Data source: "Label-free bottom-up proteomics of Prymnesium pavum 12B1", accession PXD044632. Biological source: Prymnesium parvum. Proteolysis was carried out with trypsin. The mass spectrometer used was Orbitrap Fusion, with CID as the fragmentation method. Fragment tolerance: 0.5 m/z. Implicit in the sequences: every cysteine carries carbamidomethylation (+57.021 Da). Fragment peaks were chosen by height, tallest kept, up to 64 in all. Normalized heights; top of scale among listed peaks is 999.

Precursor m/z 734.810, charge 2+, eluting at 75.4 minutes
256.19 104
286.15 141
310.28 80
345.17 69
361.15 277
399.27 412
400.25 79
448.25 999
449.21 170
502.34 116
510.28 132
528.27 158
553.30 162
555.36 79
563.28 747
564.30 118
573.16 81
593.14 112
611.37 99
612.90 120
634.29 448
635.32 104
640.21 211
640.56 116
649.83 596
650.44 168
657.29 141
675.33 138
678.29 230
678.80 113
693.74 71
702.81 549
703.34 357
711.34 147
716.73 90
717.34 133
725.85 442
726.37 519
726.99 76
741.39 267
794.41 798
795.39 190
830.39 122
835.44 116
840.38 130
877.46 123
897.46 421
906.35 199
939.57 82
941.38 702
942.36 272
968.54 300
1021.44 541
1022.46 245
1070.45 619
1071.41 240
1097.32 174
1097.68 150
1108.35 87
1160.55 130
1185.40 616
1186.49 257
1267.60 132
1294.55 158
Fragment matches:
361.15 → y2 +WR
448.25 → y3 +S
563.28 → y4 +D
634.29 → y5 +A
794.41 → y6 +C
941.38 → y7 +M(ox)
1070.45 → y8 +E
1185.40 → y9 +D
649.83 → y10²⁺ +L
678.29 → y11²⁺ +G
399.27 → b4
528.27 → b5 +E
675.33 → b6 +M(ox)
835.44 → b7 +C
906.35 → b8 +A
1021.44 → b9 +D
1108.35 → b10 +S
1294.55 → b11 +W
510.28 → b5-H2O
657.29 → b6-H2O
256.19 → a3
725.85 → parent-H2O²⁺
400.25 → b4 iso1
449.21 → y3 iso1
564.30 → y4 iso1
635.32 → y5 iso1
795.39 → y6 iso1
942.36 → y7 iso1
1022.46 → b9 iso1
1071.41 → y8 iso1
1186.49 → y9 iso1
Leading candidate: LGLDEM(ox)CADSWR
Probability correct: 99%
Modifications: oxidation on M6 | Calculated monoisotopic mass: 1467.6123 Da | Backbone bonds with an ion: 11 of 11 | Protein match: UDP-glucose 4-epimerase (AB1Y20_008199, A0AB34IWI2) | Protein positions: 319-330 | Species: Prymnesium parvum | Order not fixed by the main ion series: none